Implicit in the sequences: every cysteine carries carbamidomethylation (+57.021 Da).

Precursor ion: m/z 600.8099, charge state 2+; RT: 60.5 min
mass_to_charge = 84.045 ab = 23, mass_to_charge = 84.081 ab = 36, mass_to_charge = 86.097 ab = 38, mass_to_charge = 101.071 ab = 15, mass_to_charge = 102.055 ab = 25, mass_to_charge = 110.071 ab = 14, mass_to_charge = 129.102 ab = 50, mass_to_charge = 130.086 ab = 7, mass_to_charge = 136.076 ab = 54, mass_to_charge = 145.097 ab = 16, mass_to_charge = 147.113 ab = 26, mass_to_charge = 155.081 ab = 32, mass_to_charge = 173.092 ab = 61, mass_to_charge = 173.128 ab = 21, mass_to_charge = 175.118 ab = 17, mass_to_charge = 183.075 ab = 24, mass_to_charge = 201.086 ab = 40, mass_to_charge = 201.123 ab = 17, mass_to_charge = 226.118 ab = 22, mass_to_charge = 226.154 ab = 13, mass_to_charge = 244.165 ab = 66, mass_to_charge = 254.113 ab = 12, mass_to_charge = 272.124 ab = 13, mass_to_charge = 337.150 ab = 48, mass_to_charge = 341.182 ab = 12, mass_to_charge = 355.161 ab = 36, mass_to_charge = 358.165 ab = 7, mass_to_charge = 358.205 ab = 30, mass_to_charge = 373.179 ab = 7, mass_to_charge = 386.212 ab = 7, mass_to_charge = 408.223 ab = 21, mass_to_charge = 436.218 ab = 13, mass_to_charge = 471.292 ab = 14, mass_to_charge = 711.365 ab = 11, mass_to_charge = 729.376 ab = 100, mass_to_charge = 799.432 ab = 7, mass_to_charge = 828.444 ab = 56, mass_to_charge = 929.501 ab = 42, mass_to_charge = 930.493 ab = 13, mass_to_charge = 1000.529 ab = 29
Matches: {"EAATVEELNPK": "very strong"}
Modifications: none
Chemical formula: C51H85N13O20
Monoisotopic mass: 1199.6034 Da
Precursor error: +1.6 ppm
Bonds covered: 8 of 10
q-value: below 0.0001
Organism: Mus musculus
Fragment annotation: y1 at 147.11 | y2 at 244.17 | y3 at 358.21 | y4 at 471.29 | y6 at 729.38 | y7 at 828.44 | y9 at 1000.53 | b2 at 201.09 | b3 at 272.12 | y1-H2O at 129.10 | y1-NH3 at 130.09 | y2-H2O at 226.15 | y3-NH3 at 341.18 | y6-H2O at 711.37 | b2-H2O at 183.08 | b3-H2O at 254.11 | b4-H2O at 355.16 | a1 at 102.06 | a2 at 173.09 | internal-TV-CO at 173.13 | internal-TV at 201.12 | E-H2O immonium at 84.05 | K-NH3 immonium at 84.08 | L/I immonium at 86.10

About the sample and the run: Sample origin: Mus musculus. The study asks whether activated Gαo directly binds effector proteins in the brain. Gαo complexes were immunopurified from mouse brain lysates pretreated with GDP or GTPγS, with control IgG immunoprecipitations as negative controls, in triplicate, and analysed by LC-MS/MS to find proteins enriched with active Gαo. Experimental condition: material: whole brain lysate immunoprecipitate; treatment: control IgG IP; extract: gel plug in-gel tryptic digest. Digestion: trypsin. The spectra were recorded on Q Exactive Plus.